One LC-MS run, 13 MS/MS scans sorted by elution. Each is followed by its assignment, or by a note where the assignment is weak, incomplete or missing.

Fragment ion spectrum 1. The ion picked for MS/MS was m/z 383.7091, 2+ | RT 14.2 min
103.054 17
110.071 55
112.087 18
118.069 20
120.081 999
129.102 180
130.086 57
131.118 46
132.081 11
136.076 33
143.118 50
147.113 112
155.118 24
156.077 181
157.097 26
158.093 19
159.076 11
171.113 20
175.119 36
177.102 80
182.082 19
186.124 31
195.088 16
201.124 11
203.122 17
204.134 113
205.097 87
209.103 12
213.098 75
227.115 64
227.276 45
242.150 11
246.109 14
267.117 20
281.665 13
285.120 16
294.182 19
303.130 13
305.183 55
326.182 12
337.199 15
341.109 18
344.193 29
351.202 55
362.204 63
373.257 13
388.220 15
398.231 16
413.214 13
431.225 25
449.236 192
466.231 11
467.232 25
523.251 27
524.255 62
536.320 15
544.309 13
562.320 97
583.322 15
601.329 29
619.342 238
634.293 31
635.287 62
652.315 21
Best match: FGLSGTGK
How sure: 99%
Other contenders: none found
Monoisotopic mass: 765.4021 Da
Fragment assignments:
120.081: imm F
619.342: y7
449.236: y5
129.102: y1-H2O
204.134: y2
147.113: y1
562.320: y6
205.097: b2
177.102: a2
362.204: y4
130.086: y1-NH3
305.183: y3
143.118: int GL-CO
186.124: y2-H2O
601.329: y7-H2O
344.193: y4-H2O
431.225: y5-H2O
171.113: int GL
246.109: int SGT
544.309: y6-H2O
303.130: int SGTG
281.665: y6 2+
159.076: int GT
201.124: int LS

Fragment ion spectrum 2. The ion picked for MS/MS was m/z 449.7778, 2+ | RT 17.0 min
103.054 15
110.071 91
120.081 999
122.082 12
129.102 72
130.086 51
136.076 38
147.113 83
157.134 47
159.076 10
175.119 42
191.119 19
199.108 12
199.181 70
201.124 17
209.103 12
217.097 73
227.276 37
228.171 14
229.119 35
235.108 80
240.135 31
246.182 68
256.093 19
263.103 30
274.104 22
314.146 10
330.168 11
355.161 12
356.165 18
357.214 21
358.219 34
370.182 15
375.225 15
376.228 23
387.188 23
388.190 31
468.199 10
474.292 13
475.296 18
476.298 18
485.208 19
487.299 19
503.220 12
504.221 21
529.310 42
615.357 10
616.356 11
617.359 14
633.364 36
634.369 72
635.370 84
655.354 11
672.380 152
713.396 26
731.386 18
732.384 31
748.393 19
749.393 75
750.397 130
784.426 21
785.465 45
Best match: ILQGQALR
How sure: 50%
Other contenders: ILGQQIAR (20%); something else (30%)
Fragment assignments (first sequence):
672.380: y6
199.181: a2
785.465: y7
175.119: y1
487.299: y4
655.354: y6-NH3

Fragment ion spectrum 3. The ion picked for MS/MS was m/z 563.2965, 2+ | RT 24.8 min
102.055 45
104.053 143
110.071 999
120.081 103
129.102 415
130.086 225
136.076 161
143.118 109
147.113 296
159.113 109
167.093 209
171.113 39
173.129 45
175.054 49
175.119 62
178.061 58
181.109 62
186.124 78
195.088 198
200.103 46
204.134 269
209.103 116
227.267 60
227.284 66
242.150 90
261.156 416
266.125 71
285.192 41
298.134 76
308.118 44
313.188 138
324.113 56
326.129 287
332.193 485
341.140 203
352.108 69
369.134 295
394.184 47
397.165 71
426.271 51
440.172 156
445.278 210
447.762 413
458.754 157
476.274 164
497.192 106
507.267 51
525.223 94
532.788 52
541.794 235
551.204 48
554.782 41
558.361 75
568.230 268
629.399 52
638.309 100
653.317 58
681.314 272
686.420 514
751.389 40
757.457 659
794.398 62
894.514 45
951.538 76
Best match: (+43.01)-MGHAGAIIAGGK
How sure: 90%
Other contenders: none found
Monoisotopic mass: 1124.5761 Da
Fragment assignments:
110.071: imm H
757.457: y9
686.420: y8
332.193: y4
261.156: y3
129.102: y1-H2O
447.762: y10 2+
147.113: y1
369.134: b3
681.314: b7
204.134: y2
568.230: b6
130.086: y1-NH3
445.278: y5
167.093: int GH-CO
341.140: a3
195.088: int GH
476.274: y11 2+
440.172: b4
104.053: imm M
313.188: int AGAI
209.103: int HA
497.192: b5
242.150: int GAI
186.124: y2-H2O
951.538: y11
558.361: y6
266.125: int GHA
794.398: b8
181.109: int HA-CO
653.317: a7
629.399: y7
175.054: b1
200.103: int AGA
894.514: y10
554.782: precursor-NH3 2+

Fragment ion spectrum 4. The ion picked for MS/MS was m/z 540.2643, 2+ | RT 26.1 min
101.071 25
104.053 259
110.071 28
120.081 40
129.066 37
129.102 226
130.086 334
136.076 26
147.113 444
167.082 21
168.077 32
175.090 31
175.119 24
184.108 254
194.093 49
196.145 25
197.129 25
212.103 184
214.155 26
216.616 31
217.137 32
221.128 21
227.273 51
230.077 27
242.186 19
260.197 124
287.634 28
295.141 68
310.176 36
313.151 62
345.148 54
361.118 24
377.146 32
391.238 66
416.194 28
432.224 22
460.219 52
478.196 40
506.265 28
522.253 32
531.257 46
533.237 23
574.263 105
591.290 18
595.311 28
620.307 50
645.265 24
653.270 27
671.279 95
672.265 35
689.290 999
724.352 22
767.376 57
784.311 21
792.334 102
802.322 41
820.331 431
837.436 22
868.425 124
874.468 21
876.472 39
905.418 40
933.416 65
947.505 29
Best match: QT(-18.01)TFNDMIK
How sure: 90%
Other contenders: none found
Monoisotopic mass: 1078.5117 Da
Fragment assignments:
689.290: b6
147.113: y1
820.331: b7
130.086: y1-NH3
104.053: imm M
184.108: a2
129.102: y1-H2O
212.103: b2
260.197: y2
868.425: y7
574.263: b5
792.334: a7
671.279: b6-H2O
295.141: b3-H2O
391.238: y3
933.416: b8
313.151: b3
767.376: y6
460.219: b4
620.307: y5
194.093: b2-H2O
531.257: precursor-H2O 2+
802.322: b7-H2O
120.081: imm F
478.196: int TFND
905.418: a8
672.265: b6-NH3
377.146: int FND
506.265: y4
230.077: int ND
101.071: a1
361.118: int NDM
432.224: a4
242.186: y2-H2O

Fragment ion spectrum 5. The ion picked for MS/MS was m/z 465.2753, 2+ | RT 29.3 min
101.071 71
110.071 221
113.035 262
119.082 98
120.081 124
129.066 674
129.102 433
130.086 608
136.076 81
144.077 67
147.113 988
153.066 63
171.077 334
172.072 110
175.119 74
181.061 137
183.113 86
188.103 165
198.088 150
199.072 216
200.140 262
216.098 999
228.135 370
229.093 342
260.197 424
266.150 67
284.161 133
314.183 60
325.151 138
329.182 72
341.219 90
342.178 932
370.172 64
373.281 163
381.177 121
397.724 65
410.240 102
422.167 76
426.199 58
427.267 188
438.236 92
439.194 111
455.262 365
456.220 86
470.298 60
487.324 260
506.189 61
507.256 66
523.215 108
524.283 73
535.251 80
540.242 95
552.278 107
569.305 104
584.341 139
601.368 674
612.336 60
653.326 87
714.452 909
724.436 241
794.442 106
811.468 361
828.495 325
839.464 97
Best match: TNLNNLIK
How sure: 99%
Other contenders: none found
Monoisotopic mass: 928.5342 Da
Fragment assignments:
216.098: b2
147.113: y1
342.178: int NLN
714.452: y6
601.368: y5
130.086: y1-NH3
129.102: y1-H2O
260.197: y2
228.135: int NL
455.262: int LNNL
811.468: y7-NH3
229.093: int NN
828.495: y7
200.140: int NL-CO
487.324: y4
199.072: b2-NH3
188.103: a2
373.281: y3
198.088: b2-H2O
584.341: y5-NH3
540.242: b5-NH3
341.219: int NLI
653.326: b6-NH3
456.220: int NLNN
329.182: b3
470.298: y4-NH3
426.199: b4-NH3

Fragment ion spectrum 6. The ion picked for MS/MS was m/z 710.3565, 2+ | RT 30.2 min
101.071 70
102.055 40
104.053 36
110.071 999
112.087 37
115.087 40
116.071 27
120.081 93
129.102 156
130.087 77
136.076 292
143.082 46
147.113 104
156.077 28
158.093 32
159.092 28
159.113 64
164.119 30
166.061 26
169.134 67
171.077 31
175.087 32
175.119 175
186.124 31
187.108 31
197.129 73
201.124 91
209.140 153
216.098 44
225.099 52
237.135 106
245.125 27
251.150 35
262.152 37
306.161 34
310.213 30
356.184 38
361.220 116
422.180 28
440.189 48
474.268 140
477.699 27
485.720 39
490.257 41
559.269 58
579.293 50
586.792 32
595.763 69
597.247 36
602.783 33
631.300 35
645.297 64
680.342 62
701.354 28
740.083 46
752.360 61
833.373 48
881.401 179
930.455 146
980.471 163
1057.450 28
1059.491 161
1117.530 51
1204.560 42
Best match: FWRPEEVDVSR
How sure: 65%
Other contenders: something else (35%)
Fragment assignments:
175.119: y1
1059.491: b8
930.455: y8
361.220: y3
120.081: imm F
490.257: b3
102.055: imm E
112.087: imm R-NH3
262.152: y2
306.161: a2
158.093: y1-NH3
701.354: precursor-H2O 2+
159.092: imm W
245.125: y2-NH3

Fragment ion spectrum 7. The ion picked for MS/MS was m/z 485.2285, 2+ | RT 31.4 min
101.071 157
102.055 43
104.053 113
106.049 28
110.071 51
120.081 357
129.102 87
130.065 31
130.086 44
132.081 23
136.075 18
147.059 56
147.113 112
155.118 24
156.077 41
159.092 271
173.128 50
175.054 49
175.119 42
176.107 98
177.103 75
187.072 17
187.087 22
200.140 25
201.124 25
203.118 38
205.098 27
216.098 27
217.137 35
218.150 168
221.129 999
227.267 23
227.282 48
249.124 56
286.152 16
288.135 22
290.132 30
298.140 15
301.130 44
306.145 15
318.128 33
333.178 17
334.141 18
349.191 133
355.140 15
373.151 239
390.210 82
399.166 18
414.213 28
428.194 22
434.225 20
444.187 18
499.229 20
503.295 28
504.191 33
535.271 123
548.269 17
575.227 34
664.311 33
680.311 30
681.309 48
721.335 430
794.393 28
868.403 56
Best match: TFGEWMAK
How sure: 99%
Other contenders: none found
Monoisotopic mass: 968.4426 Da
Fragment assignments:
221.129: a2
721.335: y6
120.081: imm F
159.092: imm W
373.151: int GEW
218.150: y2
349.191: y3
535.271: y4
104.053: imm M
147.113: y1
129.102: y1-H2O
177.103: int FG-CO
249.124: b2
868.403: y7
130.086: y1-NH3
102.055: imm E
318.128: int WM
504.191: int GEWM
664.311: y5
290.132: int WM-CO
205.098: int FG
201.124: y2-NH3
200.140: y2-H2O
288.135: b3-H2O
334.141: int FGE
187.072: int GE
355.140: int GEW-H2O
306.145: b3

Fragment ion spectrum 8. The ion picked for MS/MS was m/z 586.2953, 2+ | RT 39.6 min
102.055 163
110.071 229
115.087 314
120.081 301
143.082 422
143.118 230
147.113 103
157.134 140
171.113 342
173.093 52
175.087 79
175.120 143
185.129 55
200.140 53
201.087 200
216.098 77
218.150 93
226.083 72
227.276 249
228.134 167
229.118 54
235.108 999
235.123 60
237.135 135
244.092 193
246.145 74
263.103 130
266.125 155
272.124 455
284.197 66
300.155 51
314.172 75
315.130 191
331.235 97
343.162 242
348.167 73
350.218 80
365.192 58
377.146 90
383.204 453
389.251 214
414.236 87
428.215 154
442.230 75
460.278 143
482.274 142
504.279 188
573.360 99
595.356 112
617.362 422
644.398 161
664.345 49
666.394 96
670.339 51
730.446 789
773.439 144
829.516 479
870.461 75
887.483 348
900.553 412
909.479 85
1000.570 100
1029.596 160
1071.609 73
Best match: DFNEALVHQV
How sure: 90%
Other contenders: none found
Monoisotopic mass: 1170.5669 Da
Fragment assignments:
235.108: a2
383.204: y3
120.081: imm F
110.071: imm H
315.130: int NEA
228.134: y2-H2O
102.055: imm E
428.215: int NEAL
482.274: y4
263.103: b2
595.356: y5
666.394: y6
377.146: b3
909.479: y8
350.218: int LVH
314.172: int EAL
246.145: y2
284.197: int ALV
365.192: y3-H2O
229.118: y2-NH3

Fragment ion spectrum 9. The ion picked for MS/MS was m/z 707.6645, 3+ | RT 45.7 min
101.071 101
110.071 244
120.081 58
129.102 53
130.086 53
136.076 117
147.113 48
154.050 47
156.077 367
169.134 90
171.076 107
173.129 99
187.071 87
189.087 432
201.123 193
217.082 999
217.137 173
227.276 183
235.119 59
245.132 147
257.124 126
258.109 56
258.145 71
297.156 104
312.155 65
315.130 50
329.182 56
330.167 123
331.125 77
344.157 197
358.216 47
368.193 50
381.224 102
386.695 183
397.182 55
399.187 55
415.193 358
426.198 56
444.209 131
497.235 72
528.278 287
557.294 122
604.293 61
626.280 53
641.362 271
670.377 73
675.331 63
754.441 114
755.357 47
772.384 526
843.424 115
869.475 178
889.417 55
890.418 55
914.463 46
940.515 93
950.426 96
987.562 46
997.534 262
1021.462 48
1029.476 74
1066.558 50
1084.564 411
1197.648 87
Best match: IMIFDSADGAADAAPAQAEEK
How sure: 99%
Other contenders: none found
Monoisotopic mass: 2119.9732 Da
Fragment assignments:
772.384: y7
386.695: y7 2+
217.137: a2
245.132: b2
843.424: y8
297.156: int PAQ
101.071: imm Q
950.426: b9
331.125: int SADG
1029.476: y10
497.235: int PAQAE
258.145: y2-H2O
675.331: y6
604.293: y5
120.081: imm F
258.109: int AAD
130.086: y1-NH3
129.102: y1-H2O
626.280: int PAQAEE
368.193: int APAQ
315.130: int ADGA
147.113: y1
1021.462: b10
358.216: b3
755.357: y7-NH3
914.463: y9

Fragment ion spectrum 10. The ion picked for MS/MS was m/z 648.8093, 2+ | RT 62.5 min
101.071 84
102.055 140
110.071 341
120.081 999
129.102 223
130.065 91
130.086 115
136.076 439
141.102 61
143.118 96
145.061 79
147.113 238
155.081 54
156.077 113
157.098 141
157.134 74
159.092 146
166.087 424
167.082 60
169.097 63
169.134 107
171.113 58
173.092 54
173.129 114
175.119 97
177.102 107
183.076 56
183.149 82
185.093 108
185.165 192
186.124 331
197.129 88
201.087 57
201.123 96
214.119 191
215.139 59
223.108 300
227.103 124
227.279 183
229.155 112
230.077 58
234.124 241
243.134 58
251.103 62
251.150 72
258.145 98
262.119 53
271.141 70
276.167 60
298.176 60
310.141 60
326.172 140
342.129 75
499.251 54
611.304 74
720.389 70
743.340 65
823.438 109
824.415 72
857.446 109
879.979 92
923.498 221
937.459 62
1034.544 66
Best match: NVGIDPEVYSGF
How sure: 99%
Other contenders: none found
Monoisotopic mass: 1295.6034 Da
Fragment assignments:
120.081: imm F
136.076: imm Y
166.087: y1
186.124: a2
223.108: y2
214.119: b2
326.172: int IDP
102.055: imm E
342.129: int DPE
824.415: b8
271.141: b3
310.141: y3
499.251: b5

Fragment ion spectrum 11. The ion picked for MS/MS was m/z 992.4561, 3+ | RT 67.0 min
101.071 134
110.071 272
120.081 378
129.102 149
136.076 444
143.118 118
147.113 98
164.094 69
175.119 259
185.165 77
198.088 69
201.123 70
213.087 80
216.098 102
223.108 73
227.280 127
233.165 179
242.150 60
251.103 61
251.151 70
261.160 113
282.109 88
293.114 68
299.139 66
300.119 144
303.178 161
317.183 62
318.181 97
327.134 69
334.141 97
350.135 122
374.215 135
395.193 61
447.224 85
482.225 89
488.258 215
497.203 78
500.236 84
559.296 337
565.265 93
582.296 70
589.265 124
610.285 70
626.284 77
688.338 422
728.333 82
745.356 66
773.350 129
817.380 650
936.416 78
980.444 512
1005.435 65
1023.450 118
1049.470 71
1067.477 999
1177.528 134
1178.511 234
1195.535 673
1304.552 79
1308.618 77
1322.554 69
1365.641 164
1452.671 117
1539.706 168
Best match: LFGEYYYSPDSLSSGIQSYEEANAGAR at M+1
How sure: 99%
Other contenders: none found
Monoisotopic mass: 2973.3305 Da
Fragment assignments:
1067.477: y10
1195.535: y11
817.380: y8
980.444: y9
136.076: imm Y
688.338: y7
120.081: imm F
559.296: y6
175.119: y1
1178.511: y11-NH3
488.258: y5
233.165: a2
1539.706: y15
1365.641: y13
303.178: y3
300.119: int SPD
374.215: y4
101.071: imm Q
1177.528: y11-H2O
773.350: b6
589.265: y11-H2O 2+
350.135: int GEY
1023.450: b8
1452.671: y14
261.160: b2
216.098: int QS
318.181: b3
334.141: int FGE
282.109: int SPD-H2O
447.224: b4
500.236: int PDSLS
213.087: int PD
1304.552: b11-H2O
497.203: int FGEY
936.416: b7
1308.618: y12
223.108: int YS-CO
1049.470: y10-H2O
582.296: a5
201.123: int SL
610.285: b5
327.134: int YY
1322.554: b11
198.088: int QS-H2O
293.114: int EY
745.356: a6
299.139: int YY-CO
1005.435: b8-H2O
251.103: int YS
242.150: int IQ

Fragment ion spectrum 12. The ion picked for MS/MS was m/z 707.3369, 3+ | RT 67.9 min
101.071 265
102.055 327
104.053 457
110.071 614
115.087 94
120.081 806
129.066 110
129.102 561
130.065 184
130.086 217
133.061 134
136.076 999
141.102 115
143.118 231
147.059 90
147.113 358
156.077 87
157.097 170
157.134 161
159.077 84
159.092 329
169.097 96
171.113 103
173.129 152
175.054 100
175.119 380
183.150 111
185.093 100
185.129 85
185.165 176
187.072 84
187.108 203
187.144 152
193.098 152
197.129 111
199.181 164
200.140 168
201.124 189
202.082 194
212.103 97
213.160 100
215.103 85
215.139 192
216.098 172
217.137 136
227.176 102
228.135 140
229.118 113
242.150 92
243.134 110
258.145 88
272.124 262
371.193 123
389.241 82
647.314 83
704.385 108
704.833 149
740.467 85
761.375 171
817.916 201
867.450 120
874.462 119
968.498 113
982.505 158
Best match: DPTATMYEQLTYSEVLEK at M+2
How sure: 65%
Other contenders: DPTATMYEQ(+0.98)LTYSEVLEK at M+1 (15%); something else (20%)
Fragment assignments (first sequence):
136.076: imm Y
129.102: y1-H2O
104.053: imm M
147.113: y1
102.055: imm E
101.071: imm Q
130.086: y1-NH3
371.193: int EQL
867.450: y7
968.498: y8
704.385: y6
185.093: a2
258.145: y2-H2O
389.241: y3

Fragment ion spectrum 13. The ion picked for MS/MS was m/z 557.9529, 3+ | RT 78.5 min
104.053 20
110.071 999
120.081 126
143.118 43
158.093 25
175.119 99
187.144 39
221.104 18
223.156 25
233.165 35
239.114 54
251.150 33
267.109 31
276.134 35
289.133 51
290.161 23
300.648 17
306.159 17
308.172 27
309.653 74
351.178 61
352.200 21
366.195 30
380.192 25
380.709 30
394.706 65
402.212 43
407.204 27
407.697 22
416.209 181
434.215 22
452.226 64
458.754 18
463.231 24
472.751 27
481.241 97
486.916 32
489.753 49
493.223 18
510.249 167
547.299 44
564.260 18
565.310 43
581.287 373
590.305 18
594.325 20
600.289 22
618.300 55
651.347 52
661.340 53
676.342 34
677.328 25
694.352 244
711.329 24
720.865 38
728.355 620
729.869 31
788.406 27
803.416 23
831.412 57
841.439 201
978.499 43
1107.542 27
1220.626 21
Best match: (+43.01)-GIHTLEHLFAGFMR
How sure: 85%
Other contenders: something else (15%)
Monoisotopic mass: 1670.8351 Da
Fragment assignments:
110.071: imm H
728.355: y6
581.287: y5
694.352: b6
841.439: y7
416.209: b7 2+
510.249: y4
120.081: imm F
175.119: y1
481.241: y8-NH3 2+
452.226: b4
351.178: b3
831.412: b7
239.114: int HT
661.340: y11 2+
289.133: y2-NH3
489.753: y8 2+
547.299: b5-H2O
565.310: b5
978.499: y8
720.865: y12-H2O 2+
276.134: int FAG
676.342: b6-H2O
251.150: int IH
486.916: y12 3+
267.109: int EH
729.869: y12 2+
472.751: b8 2+
1107.542: y9
407.204: b7-H2O 2+
380.192: int LEH
223.156: int IH-CO
158.093: y1-NH3
711.329: y6-NH3
803.416: a7
434.215: b4-H2O
352.200: int IHT
1220.626: y10
104.053: imm M
564.260: y5-NH3
493.223: y4-NH3
221.104: int HT-H2O
306.159: y2

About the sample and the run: Proteolysis: trypsin. The fragments were produced by HCD.